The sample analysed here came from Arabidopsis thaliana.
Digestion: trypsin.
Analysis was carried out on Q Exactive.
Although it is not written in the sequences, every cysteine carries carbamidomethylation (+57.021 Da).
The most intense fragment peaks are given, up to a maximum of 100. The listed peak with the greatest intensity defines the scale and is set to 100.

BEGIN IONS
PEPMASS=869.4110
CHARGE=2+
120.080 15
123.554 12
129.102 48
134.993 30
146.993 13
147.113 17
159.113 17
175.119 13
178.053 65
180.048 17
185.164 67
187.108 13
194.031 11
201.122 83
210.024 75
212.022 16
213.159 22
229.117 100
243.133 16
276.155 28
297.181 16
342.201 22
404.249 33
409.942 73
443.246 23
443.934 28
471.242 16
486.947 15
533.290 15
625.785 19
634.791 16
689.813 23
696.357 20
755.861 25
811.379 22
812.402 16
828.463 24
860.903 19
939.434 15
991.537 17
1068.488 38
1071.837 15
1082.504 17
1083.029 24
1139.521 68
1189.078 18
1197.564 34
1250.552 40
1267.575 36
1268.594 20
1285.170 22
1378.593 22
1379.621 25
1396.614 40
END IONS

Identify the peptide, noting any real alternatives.
N[+0.9840]LIEQAEQDYEKEK
Probability correct: 95%
Runners-up: nothing close

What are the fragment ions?
129.102 (y1-H2O) | 147.113 (y1) | 201.122 (a2) | 229.117 (b2) | 243.133 (internal IE) | 276.155 (y2) | 342.201 (b3) | 404.249 (y3) | 443.246 (a4) | 471.242 (b4) | 533.290 (y4) | 625.785 (y10-NH3(2+)) | 689.813 (y11-H2O(2+)) | 696.357 (y5) | 811.379 (y6) | 860.903 (p-NH3(2+)) | 939.434 (y7) | 1068.488 (y8) | 1139.521 (y9) | 1250.552 (y10-NH3) | 1267.575 (y10) | 1378.593 (y11-H2O) | 1396.614 (y11)

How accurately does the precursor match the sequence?
A theoretical m/z of 869.4125 puts the error at -1.7 ppm.

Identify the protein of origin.
Chaperonin 60 subunit beta 1, chloroplastic (CPN60B1, P21240), residues 405 to 418; number of other genes with the same peptide: 3.